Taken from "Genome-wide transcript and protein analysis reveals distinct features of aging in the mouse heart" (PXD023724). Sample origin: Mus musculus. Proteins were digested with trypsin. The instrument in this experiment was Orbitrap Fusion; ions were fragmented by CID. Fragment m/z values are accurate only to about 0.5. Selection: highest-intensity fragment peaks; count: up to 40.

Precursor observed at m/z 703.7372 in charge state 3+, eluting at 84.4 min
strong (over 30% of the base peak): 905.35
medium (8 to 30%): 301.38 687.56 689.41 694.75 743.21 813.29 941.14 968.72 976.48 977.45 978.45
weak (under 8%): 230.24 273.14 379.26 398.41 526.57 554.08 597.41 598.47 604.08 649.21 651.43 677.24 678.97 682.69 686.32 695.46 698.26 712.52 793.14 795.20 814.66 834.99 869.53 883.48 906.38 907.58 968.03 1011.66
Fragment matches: y4 2+ (230.24), y6 +AR (686.32), y7 2+ +A (379.26), y14 2+ (743.21), y17 2+ +PQV (905.35), b1 +[TMT6plex]-A (301.38), b6 (813.29), b8 +PT (1011.66), b17 2+ (968.03), a1 (273.14)
Candidate: [TMT6plex]-APQVSTPTLVEAARNLGR (prob. 0.99)
Intensity explained: 42%
Bonds covered: 8 of 17
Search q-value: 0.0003
Order not fixed by the main ion series: P2-V4, S5-T6, P7-T8, L9-E11, A13-R14, N15-G17